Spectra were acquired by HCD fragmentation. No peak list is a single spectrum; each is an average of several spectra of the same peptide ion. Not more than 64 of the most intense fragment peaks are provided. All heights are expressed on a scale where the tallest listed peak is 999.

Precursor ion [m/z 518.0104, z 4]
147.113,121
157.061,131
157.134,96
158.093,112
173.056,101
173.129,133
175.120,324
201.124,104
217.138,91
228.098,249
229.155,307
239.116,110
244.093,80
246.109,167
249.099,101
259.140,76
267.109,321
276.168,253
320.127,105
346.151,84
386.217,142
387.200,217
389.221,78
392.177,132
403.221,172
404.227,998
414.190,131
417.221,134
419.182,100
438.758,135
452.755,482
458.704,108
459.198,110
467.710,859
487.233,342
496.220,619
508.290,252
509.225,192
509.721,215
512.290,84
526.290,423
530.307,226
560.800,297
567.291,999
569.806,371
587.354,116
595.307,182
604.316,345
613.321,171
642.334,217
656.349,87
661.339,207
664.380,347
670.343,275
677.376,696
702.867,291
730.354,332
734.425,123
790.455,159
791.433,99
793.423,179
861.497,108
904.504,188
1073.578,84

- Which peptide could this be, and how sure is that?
  HEATRPLVFSSNYYQTR
Posterior probability: 99%

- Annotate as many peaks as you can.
  158.093 → y1-NH3
175.120 → y1
239.116 → a2
249.099 → b2-H2O
259.140 → y2-NH3
267.109 → b2
276.168 → y2
386.217 → y3-H2O
387.200 → y3-NH3
403.221 → b7++
404.227 → y3
414.190 → y6-NH3++
452.755 → b8++
526.290 → b9++
560.800 → b10-H2O++
567.291 → y4
569.806 → b10++
604.316 → b11-H2O++
613.321 → b11++
661.339 → b12-H2O++
670.343 → b12++
730.354 → y5
904.504 → b8

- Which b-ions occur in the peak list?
  b2, b7, b8, b9, b10, b11 and b12.

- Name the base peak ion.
  The ion at m/z 567.291 is y4, corresponding to the last 4 residues (YQTR), charge 1+.

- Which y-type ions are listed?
  y1, y2, y3, y4 and y5.

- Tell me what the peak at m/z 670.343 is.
  The identity of the m/z 670.343 peak is b12++: the first 12 residues (HEATRPLVFSSN), charge 2+.